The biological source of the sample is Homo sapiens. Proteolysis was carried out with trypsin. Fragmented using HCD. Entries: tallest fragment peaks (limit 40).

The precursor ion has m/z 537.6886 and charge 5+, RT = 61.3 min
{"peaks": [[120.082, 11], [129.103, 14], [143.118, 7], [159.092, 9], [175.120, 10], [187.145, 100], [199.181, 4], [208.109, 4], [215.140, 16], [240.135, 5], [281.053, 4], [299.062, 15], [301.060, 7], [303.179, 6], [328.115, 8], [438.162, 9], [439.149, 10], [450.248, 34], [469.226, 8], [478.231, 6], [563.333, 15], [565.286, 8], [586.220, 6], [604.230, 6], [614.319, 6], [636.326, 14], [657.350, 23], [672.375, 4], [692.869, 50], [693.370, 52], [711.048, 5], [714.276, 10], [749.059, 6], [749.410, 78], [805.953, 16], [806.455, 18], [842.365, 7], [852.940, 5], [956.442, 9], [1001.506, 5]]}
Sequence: TLQPDDFEKLLAGVRHDWLFQR (prob. 99%)
Modified residues: none
Molecular formula: C123H186N34O34
Mass error: +7.3 ppm
Share of listed intensity explained: 74%
Cleavages seen: 12 of 21
Protein match: Alpha-protein kinase 1 (ALPK1, Q96QP1)
Species: Homo sapiens
Observed mass: 2683.407 Da
Order not fixed by the main ion series: T1-L2, Q3-P4, F7-K9, G13-R15, H16-D17
Peak labels:
ion	m/z
imm F	120.082
imm W	159.092
y_1	175.120
a_2	187.145
b_2	215.140
y_2	303.179
internal PDD	328.115
y_3	450.248
y_4	563.333
internal PDDFE	604.230
y_10(2+)	657.350
y_16(3+)	672.375
y_11(2+)	692.869
y_11(2+) isotope	693.370
y_18(3+)	749.059
y_5	749.410
y_13(2+)	805.953
y_13(2+) isotope	806.455
y_7	1001.506